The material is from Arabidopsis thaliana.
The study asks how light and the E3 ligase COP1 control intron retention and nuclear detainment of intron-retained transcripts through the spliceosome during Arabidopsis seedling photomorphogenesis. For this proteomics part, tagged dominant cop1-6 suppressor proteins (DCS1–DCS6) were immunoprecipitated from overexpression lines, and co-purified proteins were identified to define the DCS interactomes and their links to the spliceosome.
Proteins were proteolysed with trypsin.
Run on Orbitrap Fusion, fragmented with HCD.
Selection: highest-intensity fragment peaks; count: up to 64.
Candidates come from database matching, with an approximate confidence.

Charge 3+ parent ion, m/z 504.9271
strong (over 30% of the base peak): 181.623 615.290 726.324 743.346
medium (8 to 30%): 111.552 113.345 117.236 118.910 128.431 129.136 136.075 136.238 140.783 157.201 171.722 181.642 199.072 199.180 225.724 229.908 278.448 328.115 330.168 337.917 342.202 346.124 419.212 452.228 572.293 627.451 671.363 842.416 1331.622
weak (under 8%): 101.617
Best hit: LLDTEVVQYNYR, probability 99%
PTMs: none
Molecular formula: C68H105N17O22
Precursor mass error: -1.7 ppm
Explained intensity: 59%
Cleavages seen: 6 of 11
Protein match: Tetrapyrrole-binding protein, chloroplastic (GUN4, Q9LX31)
Position in protein: 174-185
Precursor neutral mass: 1511.759 Da
Annotation:
m/z 136.075: immonium Y
m/z 199.180: a2
m/z 328.115: int(DTE-H2O)
m/z 330.168: int(LDT)
m/z 342.202: b3
m/z 346.124: int(DTE)
m/z 452.228: y3
m/z 572.293: b5
m/z 615.290: y4
m/z 671.363: b6
m/z 726.324: y5-NH3
m/z 743.346: y5
m/z 842.416: y6